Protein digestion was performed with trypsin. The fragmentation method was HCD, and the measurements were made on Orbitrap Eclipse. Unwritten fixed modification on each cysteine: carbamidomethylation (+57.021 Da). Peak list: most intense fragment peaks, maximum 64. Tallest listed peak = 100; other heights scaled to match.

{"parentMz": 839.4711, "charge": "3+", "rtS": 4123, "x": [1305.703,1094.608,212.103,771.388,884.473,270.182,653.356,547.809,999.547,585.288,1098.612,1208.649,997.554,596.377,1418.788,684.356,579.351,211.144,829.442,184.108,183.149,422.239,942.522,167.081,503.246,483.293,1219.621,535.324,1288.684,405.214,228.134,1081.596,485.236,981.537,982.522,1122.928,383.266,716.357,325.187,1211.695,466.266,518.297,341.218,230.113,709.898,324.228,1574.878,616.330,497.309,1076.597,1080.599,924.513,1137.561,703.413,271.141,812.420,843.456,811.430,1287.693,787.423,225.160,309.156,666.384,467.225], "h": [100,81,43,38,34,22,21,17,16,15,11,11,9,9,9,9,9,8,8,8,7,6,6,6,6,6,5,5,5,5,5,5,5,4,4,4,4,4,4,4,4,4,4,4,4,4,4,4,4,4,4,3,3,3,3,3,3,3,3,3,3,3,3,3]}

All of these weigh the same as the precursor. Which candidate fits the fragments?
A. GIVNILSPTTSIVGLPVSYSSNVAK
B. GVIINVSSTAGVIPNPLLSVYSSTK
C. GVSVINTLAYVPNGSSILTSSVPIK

The answer is GVIINVSSTAGVIPNPLLSVYSSTK, option B. Compare the matched b and y ions: 4 for A, 21 for B and 0 for C.

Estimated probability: 99%
Assignments: [(183.15, "internal-IP-CO"), (184.11, "internal-PN-CO"), (211.14, "internal-IP"), (212.10, "internal-PN"), (228.13, "internal-IN"), (230.11, "internal-TAG"), (270.18, "b3"), (309.16, "internal-PNP"), (324.23, "internal-PLL"), (325.19, "internal-IPN"), (341.22, "internal-IIN"), (383.27, "b4"), (422.24, "internal-IPNP"), (497.31, "b5"), (535.32, "internal-PNPLL"), (547.81, "y10++"), (579.35, "b6-NH3"), (585.29, "y5"), (596.38, "b6"), (653.36, "y12++"), (666.38, "b7-NH3"), (684.36, "y6"), (709.90, "y13++"), (771.39, "y7"), (884.47, "y8"), (924.51, "b10-H2O"), (942.52, "b10"), (981.54, "b11-H2O"), (982.52, "b11-NH3"), (997.55, "y9"), (999.55, "b11"), (1076.60, "y10-H2O"), (1080.60, "b12-H2O"), (1081.60, "b12-NH3"), (1094.61, "y10"), (1098.61, "b12"), (1208.65, "y11"), (1211.70, "b13"), (1287.69, "y12-H2O"), (1288.68, "y12-NH3"), (1305.70, "y12"), (1418.79, "y13"), (1574.88, "y15")]